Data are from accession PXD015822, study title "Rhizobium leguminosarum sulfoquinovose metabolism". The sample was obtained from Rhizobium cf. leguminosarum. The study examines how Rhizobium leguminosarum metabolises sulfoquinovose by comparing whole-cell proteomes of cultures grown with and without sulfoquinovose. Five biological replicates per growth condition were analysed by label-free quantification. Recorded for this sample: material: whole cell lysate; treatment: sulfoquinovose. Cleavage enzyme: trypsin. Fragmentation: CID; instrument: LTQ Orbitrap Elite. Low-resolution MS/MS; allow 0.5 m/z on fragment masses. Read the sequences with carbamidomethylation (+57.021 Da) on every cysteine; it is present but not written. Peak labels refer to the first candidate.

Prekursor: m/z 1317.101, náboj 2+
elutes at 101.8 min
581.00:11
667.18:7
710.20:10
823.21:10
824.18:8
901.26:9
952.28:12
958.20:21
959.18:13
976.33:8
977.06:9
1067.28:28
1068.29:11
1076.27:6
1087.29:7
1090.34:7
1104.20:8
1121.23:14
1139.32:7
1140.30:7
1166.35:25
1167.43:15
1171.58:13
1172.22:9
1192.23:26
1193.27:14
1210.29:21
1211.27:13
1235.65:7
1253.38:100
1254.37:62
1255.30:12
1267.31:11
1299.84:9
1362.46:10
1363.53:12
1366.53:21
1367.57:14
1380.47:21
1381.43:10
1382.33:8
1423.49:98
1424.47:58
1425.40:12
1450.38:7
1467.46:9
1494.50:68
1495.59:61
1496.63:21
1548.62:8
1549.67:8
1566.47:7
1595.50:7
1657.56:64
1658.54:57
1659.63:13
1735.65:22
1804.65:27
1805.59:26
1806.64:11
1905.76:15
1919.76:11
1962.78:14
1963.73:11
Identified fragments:
581.00,y5
710.20,y6
823.21,y7
952.28,y8
1067.28,y9
1166.35,y10
1253.38,y11
1366.53,y12
1423.49,y13
1494.50,y14
1657.56,y15
1804.65,y16
1905.76,y17
1962.78,y18
1090.34,y20^2
1171.58,y21^2
1235.65,y22^2
976.33,b8
1139.32,b9
1210.29,b10
1267.31,b11
1380.47,b12
1467.46,b13
1566.47,b14
958.20,b8-H2O
1121.23,b9-H2O
1192.23,b10-H2O
1362.46,b12-H2O
1450.38,b13-NH3
1548.62,b14-H2O
1068.29,y9 13C
1167.43,y10 13C
1211.27,b10 13C
1254.37,y11 13C
1367.57,y12 13C
1381.43,b12 13C
1424.47,y13 13C
1495.59,y14 13C
1658.54,y15 13C
1805.59,y16 13C
1963.73,y18 13C
Match: YQYESGTFYAGLSVDELEDGVYK - 50%; YQYESGTFYAGISVDELEDGVYK - 50%
Precursor neutral mass: 2632.187 Da